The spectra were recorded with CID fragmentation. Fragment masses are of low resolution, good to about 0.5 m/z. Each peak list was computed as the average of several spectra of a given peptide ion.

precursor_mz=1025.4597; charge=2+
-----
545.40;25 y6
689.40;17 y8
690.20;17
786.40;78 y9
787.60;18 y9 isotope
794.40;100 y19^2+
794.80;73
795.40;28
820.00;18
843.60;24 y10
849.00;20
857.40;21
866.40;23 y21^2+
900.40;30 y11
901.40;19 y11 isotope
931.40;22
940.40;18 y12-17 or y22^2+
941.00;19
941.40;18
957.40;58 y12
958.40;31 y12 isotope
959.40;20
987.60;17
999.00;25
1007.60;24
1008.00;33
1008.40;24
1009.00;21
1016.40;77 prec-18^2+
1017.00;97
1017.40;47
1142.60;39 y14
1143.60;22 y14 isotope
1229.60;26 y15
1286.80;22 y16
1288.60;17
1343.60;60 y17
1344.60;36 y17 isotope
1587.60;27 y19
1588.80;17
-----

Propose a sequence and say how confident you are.
GNFGSPFGGSGQGGGPGSGGANAR (confident)

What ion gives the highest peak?
It is y19^2+ at m/z 794.40: the last 19 residues (PFGGSGQGGGPGSGGANAR), charge 2+.